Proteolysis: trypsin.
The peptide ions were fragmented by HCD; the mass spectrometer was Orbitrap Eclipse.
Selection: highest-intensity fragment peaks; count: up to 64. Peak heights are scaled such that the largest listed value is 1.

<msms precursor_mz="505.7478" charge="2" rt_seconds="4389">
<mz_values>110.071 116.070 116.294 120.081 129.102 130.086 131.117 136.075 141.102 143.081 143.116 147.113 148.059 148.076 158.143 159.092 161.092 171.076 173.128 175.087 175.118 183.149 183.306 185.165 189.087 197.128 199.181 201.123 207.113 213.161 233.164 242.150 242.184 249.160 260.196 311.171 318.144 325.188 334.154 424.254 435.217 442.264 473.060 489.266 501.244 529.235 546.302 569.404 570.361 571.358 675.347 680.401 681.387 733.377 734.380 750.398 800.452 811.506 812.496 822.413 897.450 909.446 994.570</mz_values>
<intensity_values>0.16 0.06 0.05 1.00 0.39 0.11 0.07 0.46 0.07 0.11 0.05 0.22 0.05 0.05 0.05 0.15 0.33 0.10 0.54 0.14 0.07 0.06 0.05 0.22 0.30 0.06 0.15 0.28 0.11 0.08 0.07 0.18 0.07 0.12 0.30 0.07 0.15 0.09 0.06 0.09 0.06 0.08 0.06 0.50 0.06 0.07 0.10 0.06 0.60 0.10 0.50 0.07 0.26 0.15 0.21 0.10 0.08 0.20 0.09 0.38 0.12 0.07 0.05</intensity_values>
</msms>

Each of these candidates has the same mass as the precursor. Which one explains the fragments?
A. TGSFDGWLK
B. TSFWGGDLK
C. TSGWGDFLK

B.

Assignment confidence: 0.99
Interpreted peaks:
immonium F	120.081
y5	489.266
y6	675.347
y1-H2O	129.102
y7	822.413
a2	161.092
b2	189.087
y2	260.196
y1	147.113
b3-H2O	318.144
immonium W	159.092
y1-NH3	130.086
b2-H2O	171.076
y2-H2O	242.184
y8	909.446